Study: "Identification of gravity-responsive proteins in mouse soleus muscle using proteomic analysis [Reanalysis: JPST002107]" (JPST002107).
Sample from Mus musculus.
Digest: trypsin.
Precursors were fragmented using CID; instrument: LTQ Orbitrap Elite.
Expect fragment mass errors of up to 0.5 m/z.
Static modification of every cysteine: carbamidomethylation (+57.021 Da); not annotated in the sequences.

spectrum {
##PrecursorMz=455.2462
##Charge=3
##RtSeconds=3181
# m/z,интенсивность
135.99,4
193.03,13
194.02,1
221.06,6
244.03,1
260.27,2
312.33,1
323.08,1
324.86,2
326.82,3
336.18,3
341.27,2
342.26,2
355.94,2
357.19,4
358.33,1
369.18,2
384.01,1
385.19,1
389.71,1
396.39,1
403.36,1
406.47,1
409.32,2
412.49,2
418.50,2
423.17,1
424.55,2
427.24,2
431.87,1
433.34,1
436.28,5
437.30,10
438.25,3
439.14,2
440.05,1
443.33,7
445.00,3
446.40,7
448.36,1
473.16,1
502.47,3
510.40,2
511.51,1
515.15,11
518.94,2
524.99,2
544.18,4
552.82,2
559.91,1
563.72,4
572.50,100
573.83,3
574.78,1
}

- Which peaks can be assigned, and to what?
  y2+ +IK = 260.27; y4+ +IE = 502.47; y9++ = 515.15; y10++ +D = 572.50; b2+ +GY = 221.06; b3+ +D = 336.18; a2+ = 193.03; Y immonium = 135.99

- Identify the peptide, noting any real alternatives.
  GYDLRADAIEIK, firm

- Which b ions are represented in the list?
  b2 and b3.